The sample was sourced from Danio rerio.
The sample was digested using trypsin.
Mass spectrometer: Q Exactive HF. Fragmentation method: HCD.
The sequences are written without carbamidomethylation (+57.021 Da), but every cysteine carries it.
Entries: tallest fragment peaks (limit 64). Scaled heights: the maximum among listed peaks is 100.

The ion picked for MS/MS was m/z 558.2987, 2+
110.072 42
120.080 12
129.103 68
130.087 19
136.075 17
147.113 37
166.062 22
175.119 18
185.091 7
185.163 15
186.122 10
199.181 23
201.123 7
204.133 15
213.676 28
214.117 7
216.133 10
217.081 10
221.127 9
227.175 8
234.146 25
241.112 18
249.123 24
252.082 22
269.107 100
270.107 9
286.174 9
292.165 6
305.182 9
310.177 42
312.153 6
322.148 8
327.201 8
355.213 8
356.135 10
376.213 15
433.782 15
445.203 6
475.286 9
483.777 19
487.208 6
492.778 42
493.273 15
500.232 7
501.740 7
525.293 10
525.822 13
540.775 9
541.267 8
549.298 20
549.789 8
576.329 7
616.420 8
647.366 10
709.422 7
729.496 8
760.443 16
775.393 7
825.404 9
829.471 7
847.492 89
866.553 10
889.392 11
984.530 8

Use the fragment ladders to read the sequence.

The neutral mass of the precursor (m/z 558.2987, 2+) is 1114.583 Da.

Start at 19.018 (water plus a proton) and follow the y series from the C-terminus:
y1 147.113: +128.095 = K
y2 234.146: +87.033 = S
y3 305.182: +71.036 = A
y4 376.213: +71.031 = A
y5 475.286: +99.073 = V
y6 576.329: +101.043 = T
y7 647.366: +71.037 = A
y8 760.443: +113.077 = L/I
y9 847.492: +87.049 = S
From: last y ion; to: whole peptide (MH+); difference: 268.10 = possibly H + M (order not shown)

b series, read from the N-terminus, beginning at a proton (1.007):
b2 269.107: +268.100 = possibly H + M (order not shown)
b3 356.135: +87.028 = S

From these steps alone: [268.100]SLATVAASK. Each L may be isoleucine.

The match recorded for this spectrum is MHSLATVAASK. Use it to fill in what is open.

268.100 Da is MH, whose residues add up to 268.099.
Peptide mass: 1114.580 Da (calculated).

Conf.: 0.99
Fragment annotation: {"269.11": "b2+", "847.49": "y9+", "129.10": "y1-H2O+", "492.78": "y10++", "110.07": "imm. H", "147.11": "y1+", "234.15": "y2+", "549.30": "prec-H2O++", "483.78": "y10-H2O++", "130.09": "y1-NH3+", "241.11": "a2+", "760.44": "y8+", "376.21": "y4+", "356.14": "b3+", "647.37": "y7+", "216.13": "y2-H2O+", "475.29": "y5+", "305.18": "y3+", "286.17": "int. LAT", "549.79": "prec-NH3++", "984.53": "y10+", "829.47": "y9-H2O+", "576.33": "y6+", "201.12": "int. SL", "312.15": "b6-H2O++"}